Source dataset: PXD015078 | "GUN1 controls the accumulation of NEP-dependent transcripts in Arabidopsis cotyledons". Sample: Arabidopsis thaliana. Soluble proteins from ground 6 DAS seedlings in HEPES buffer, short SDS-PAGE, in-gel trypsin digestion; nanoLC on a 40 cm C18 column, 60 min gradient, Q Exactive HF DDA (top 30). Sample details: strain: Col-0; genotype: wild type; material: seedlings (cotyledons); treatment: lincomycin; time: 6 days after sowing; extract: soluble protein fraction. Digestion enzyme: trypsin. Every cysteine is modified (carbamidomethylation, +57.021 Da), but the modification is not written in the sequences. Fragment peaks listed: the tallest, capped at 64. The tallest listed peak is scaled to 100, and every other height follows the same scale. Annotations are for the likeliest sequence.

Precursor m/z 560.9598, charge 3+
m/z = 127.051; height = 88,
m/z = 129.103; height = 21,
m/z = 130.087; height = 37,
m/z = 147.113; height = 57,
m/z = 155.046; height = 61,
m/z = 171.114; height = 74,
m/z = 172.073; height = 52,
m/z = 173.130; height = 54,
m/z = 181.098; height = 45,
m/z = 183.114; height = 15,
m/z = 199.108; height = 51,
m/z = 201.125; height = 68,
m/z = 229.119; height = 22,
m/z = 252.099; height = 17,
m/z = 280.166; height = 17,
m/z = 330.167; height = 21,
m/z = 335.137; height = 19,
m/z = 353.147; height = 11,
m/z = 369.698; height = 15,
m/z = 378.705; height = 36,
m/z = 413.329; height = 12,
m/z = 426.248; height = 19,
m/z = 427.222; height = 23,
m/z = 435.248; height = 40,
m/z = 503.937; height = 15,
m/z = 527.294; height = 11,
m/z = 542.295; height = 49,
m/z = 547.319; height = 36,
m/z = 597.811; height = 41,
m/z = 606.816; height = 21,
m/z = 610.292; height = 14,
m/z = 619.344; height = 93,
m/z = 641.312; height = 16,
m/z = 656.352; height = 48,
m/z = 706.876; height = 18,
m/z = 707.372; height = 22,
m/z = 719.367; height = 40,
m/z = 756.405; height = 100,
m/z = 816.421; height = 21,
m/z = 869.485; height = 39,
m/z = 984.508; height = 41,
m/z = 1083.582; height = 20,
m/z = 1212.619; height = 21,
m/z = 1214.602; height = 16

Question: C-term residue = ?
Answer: Lysine [K].

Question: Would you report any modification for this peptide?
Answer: Negative.

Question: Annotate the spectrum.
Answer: 147.113 -> y1 +K; 619.344 -> y6; 756.405 -> y7 +H; 378.705 -> y7 2+; 869.485 -> y8 +I; 435.248 -> y8 2+; 984.508 -> y9 +D; 1083.582 -> y10 +V; 542.295 -> y10 2+; 1212.619 -> y11 +E; 606.816 -> y11 2+; 656.352 -> y12 2+ +V; 706.876 -> y13 2+ +T; 503.937 -> y14 3+ +P; 172.073 -> b2 +GN; 129.103 -> y1-H2O; 130.087 -> y1-NH3; 369.698 -> y7-H2O 2+; 597.811 -> y11-H2O 2+; 155.046 -> b2-NH3; 252.099 -> b3-NH3; 353.147 -> b4-NH3; 171.114 -> int. GI; 173.130 -> int. TV-CO; 181.098 -> int. PT-H2O; 183.114 -> int. TV-H2O; 199.108 -> int. PT; 201.125 -> int. TV; 229.119 -> int. VE; 330.167 -> int. TVE; 427.222 -> int. PTVE; 641.312 -> int. PTVEVD; 707.372 -> y13 2+ M+1

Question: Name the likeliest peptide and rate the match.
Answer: GNPTVEVDIHTSNGIK (very strong, 99%)